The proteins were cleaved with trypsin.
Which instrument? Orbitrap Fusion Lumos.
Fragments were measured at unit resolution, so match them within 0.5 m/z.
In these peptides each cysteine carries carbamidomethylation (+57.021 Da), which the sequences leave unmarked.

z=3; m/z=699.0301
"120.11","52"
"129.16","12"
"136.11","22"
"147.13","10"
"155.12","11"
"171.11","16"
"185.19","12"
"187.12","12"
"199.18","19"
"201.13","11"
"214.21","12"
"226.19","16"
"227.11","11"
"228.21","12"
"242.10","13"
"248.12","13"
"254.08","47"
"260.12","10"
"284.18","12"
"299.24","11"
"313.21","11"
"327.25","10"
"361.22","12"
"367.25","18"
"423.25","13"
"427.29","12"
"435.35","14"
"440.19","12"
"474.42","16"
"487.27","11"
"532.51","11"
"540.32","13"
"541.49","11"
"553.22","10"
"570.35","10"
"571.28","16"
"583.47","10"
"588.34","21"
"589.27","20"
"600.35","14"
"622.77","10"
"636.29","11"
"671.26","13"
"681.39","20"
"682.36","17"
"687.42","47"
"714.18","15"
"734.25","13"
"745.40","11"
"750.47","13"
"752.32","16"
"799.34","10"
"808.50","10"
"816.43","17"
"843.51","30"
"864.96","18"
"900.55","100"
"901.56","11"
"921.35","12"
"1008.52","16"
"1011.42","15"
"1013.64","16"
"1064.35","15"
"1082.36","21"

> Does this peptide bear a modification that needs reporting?
Yes, report oxidation on M3.

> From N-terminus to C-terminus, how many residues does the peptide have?
Length: 21 residues.

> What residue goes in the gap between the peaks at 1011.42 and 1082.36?
A gap of 70.94 fits alanine (A), residue mass 71.04.

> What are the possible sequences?
GPM[Oxidation]SSLYGSDALGGVVNIITK
Confidence: 0.99

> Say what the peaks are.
[(136.11, "immonium Y"), (147.13, "y1"), (155.12, "b2"), (248.12, "y2"), (361.22, "y3"), (474.42, "y4"), (570.35, "y5-H2O"), (571.28, "b6-H2O or y5-NH3"), (588.34, "y5"), (600.35, "y12^2"), (687.42, "y6"), (752.32, "b7"), (843.51, "y8"), (900.55, "y9"), (901.56, "y9 M+1"), (1011.42, "b10"), (1013.64, "y10"), (1082.36, "b11")]

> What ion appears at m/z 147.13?
m/z 147.13 represents y1, namely the last residue (K), charge 1+.

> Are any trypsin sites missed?
None present.